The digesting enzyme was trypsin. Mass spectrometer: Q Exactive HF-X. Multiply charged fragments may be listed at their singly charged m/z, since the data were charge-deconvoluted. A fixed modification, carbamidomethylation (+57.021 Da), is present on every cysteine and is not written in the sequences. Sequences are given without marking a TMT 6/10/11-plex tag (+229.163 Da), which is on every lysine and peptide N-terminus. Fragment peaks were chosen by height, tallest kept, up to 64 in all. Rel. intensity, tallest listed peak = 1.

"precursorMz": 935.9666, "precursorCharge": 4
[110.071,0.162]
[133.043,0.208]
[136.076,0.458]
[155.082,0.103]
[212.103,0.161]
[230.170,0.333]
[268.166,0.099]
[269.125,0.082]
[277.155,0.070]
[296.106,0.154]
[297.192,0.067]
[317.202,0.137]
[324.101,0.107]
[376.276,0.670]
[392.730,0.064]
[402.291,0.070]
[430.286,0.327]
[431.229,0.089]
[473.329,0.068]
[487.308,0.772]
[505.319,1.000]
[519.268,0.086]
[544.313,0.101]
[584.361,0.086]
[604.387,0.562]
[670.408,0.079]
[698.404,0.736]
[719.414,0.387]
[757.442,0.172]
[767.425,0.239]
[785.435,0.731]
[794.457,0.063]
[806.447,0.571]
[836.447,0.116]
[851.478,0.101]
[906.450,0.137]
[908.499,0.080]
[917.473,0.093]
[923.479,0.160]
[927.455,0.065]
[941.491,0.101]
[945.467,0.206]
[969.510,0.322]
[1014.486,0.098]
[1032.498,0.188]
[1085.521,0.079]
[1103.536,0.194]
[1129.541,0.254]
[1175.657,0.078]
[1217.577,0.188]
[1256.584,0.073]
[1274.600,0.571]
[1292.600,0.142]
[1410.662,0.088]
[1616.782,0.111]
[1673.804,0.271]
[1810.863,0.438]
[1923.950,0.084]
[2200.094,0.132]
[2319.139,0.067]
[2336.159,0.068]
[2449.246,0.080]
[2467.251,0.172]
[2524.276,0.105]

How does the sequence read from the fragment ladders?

Precursor (4+) at m/z 935.9666: neutral mass 3739.837 Da.

y ladder as read from the C-terminus, with water plus a proton (19.018) as the base:
y1 376.276: +357.258 = K(+229.16)
y2 505.319: +129.043 = E
y3 604.387: +99.068 = V
y4 719.414: +115.027 = D
y5 806.447: +87.033 = S
y6 969.510: +163.063 = Y
y7 1129.541: +160.031 = C(+57.02)
y8 1292.600: +163.059 = Y
y(n) 1616.782: +324.182 = residues not identified by this step
y(n) 1673.804: +57.022 = G
y(n) 1810.863: +137.059 = H
y(n) 1923.950: +113.087 = L/I
y(n) 2200.094: +276.144 = maybe L/I + Y; order not shown
y(n) 2467.251: +267.157 = residues not identified by this step
y(n) 2524.276: +57.025 = G
From the last y ion to the whole peptide (MH+): 1216.57 = residues not identified by this step

b series, read from the N-terminus, beginning at a proton (1.007):
b1 317.202: +316.195 = S with the terminal +229.16
b2 430.286: +113.084 = L/I
b3 487.308: +57.022 = G
b4 584.361: +97.053 = P
b5 698.404: +114.043 = N
b6 785.435: +87.031 = S
b7 945.467: +160.032 = C(+57.02)
b8 1032.498: +87.031 = S
b9 1103.536: +71.038 = A
b10 1217.577: +114.041 = N
b11 1274.600: +57.023 = G
b(n) 2336.159: +1061.559 = residues not identified by this step
b(n) 2449.246: +113.087 = L/I

Given the precursor mass, the b ion at 2336.159 and the y ion at 1616.782 break bonds that are 211.09 apart: maybe N + P; order not shown

So far the sequence reads SLGPNSCSANG[gap 267.157][gap 276.144]LHG[gap 211.09]LYCYSDVEK, with masses in place of the unread parts. Any L could be I.

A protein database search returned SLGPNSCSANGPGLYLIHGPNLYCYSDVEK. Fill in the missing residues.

PGL accounts for the 267.157 gap (calc. 267.158).
YL accounts for the 276.144 gap (calc. 276.147).
PN accounts for the 211.09 gap (calc. 211.096).
Peptide mass: 3739.838 Da (calculated).

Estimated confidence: almost certain, 99%
Peaks accounted for: Imm-H at 110.071 | Imm-C(cam) at 133.043 | Imm-Y at 136.076 | internal GP at 155.082 | internal PN at 212.103 | intact tag at 230.170 | internal LGP at 268.166 | internal GPN at 269.125 | internal LY at 277.155 | internal YC-CO at 296.106 | b1+ at 317.202 | internal YC at 324.101 | y1+ at 376.276 | a2+ at 402.291 | b2+ at 430.286 | internal PGLY at 431.229 | b3+ at 487.308 | y2+ at 505.319 | internal PGLYL at 544.313 | b4+ at 584.361 | y3+ at 604.387 | a5+ at 670.408 | b5+ at 698.404 | y4+ at 719.414 | a6+ at 757.442 | b6-H2O+ at 767.425 | b6+ at 785.435 | y5+ at 806.447 | a7+ at 917.473 | b7-H2O+ at 927.455 | b7+ at 945.467 | y6+ at 969.510 | b8-H2O+ at 1014.486 | b8+ at 1032.498 | y27+++ at 1085.521 | b9+ at 1103.536 | y7+ at 1129.541 | b10+ at 1217.577 | b11-H2O+ at 1256.584 | b11+ at 1274.600 | y8+ at 1292.600 | b13-H2O+ at 1410.662 | y11+ at 1616.782 | y12+ at 1673.804 | y13+ at 1810.863 | y14+ at 1923.950 | y16+ at 2200.094 | b21-NH3+ at 2319.139 | b21+ at 2336.159 | b22+ at 2449.246 | y19+ at 2467.251 | y20+ at 2524.276